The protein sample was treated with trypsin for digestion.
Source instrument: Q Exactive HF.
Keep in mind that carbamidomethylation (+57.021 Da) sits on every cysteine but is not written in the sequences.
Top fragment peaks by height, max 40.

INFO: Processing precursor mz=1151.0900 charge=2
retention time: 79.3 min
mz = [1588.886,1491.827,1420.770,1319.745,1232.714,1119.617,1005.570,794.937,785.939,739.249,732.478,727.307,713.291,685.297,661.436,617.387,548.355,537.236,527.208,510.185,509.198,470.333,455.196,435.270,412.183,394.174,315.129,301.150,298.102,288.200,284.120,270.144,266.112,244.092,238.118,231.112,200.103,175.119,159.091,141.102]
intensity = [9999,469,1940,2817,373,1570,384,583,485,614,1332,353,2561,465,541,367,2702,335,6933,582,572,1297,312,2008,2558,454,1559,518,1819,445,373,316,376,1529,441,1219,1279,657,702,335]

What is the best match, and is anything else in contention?
(pyro)-QTAQDWPATSLNCIAILFLR
Reliability: firm, 99%

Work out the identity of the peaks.
immonium W 159.091
y1 175.119
internal-AQ 200.103
internal-QD 244.092
b3-H2O 266.112
internal-PAT 270.144
b3 284.120
y2 288.200
internal-TAQ 301.150
internal-AQD 315.129
b4-H2O 394.174
b4 412.183
y3 435.270
b5-H2O 509.198
b5-NH3 510.185
b5 527.208
y4 548.355
y5 661.436
b6 713.291
y6 732.478
y14-H2O^2 785.939
y14^2 794.937
y9 1119.617
y10 1232.714
y11 1319.745
y13 1491.827
y14 1588.886